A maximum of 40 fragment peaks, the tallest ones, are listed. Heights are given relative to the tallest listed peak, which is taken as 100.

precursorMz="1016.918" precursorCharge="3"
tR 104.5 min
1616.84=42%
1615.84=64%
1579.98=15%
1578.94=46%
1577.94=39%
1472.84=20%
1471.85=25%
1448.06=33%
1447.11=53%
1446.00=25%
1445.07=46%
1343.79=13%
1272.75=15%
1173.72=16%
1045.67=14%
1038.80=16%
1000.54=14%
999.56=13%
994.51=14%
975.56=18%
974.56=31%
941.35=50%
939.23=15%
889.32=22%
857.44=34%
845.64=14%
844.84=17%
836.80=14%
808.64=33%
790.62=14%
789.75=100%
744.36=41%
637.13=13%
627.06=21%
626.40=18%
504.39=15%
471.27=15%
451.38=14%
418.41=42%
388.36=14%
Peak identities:
| m/z | ion |
|---|---|
| 1577.94 | y12 |
| 789.75 | y12^2 |
| 889.32 | y14^2 |
| 836.80 | y18^3 |
| 471.27 | b4 |
| 974.56 | b6 |
| 1045.67 | b7 |
| 1173.72 | b8 |
| 1272.75 | b9 |
| 637.13 | b9^2 |
| 1343.79 | b10 |
| 1471.85 | b11 |
| 626.40 | y15^3 or y8^2 |
| 941.35 | y21^3 or b16-H2O^2 |
| 975.56 | b6 isotope |
| 1472.84 | b11 isotope |
| 1578.94 | y12 isotope |
ID: (+42.01)-ADEIAK(+304.21)AQVAQPGGDTIFGK(+304.21)IIR
Estimated confidence: highly likely, 90%
Could also be: n/a
Formula: C124[13C]14H228N32[15N]4O40
Theoretical neutral mass: 3047.7265 Da
Bonds covered: 8 of 22
Species: Rattus norvegicus
Neutral mass: 3047.732 Da

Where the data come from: In terms of species, the sample is from Rattus norvegicus. The sample: material: neurointermediate lobe of pituitary; strain: Sprague Dawley; fraction: 12. Digestion protease: trypsin. These are CID spectra acquired on Orbitrap Fusion Lumos. Fragment tolerance: 0.5 m/z.